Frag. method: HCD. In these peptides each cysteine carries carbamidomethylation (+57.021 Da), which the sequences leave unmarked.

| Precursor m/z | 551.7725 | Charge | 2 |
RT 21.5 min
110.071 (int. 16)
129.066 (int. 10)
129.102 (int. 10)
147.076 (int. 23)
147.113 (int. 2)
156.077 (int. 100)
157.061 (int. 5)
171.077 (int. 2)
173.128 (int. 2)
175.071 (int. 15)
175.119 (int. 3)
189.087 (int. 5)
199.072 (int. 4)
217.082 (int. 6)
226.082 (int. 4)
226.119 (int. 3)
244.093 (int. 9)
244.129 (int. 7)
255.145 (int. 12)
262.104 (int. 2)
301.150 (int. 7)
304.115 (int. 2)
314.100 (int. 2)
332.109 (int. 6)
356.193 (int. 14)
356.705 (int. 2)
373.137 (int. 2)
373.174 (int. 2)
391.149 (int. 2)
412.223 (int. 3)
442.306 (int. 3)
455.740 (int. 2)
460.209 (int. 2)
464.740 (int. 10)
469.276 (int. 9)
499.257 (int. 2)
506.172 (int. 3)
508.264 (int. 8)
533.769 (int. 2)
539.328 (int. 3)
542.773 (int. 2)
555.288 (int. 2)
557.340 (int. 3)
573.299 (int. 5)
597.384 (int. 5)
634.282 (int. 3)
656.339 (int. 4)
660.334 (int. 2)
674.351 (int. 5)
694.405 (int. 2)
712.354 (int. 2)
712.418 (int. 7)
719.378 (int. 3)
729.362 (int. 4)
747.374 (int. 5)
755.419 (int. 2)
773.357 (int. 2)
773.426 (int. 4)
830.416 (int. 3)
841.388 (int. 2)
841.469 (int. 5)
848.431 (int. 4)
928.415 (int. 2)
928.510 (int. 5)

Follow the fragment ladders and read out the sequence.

The neutral mass calculated from the precursor m/z 551.7725 and charge 2+ is 1101.530 Da.

y series, read from the C-terminus, beginning at water plus a proton (19.018):
y1 156.077: +137.059 = H
y2 255.145: +99.068 = V
y3 356.193: +101.048 = T
y4 469.276: +113.083 = L/I
Step from the final y ion to the whole peptide (MH+): 633.26 = an unresolved gap

From the N-terminus, the b series, with one proton (1.007) as its origin:
b2 175.071: +174.064 = tentatively S + S
b3 262.104: +87.033 = S
b4 391.149: +129.045 = E
b5 506.172: +115.023 = D

Joining the ladders at b 506.172 and y 469.276: 128.10 = K

So far the sequence reads [174.064 Da]SEDKLTVH, with masses in place of the unread parts. L is written for L/I.

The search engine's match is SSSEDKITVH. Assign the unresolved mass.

SS weighs 174.064, for the gap of 174.064.
The peptide's calculated mass is 1101.530 Da.

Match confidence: very strong
Fragment ions: imm(H) (110.071), a2 (147.076), y1 (156.077), b2-H2O (157.061), b2 (175.071), internal-SE-CO (189.087), internal-SE-H2O (199.072), internal-SE (217.082), b3-H2O (244.093), internal-DK (244.129), y2 (255.145), b3 (262.104), internal-SSE (304.115), internal-SED-H2O (314.100), internal-SED (332.109), y3 (356.193), y6^2 (356.705), b4-H2O (373.137), internal-EDK (373.174), b4 (391.149), y7-H2O^2 (412.223), y8^2 (464.740), y4 (469.276), b5 (506.172)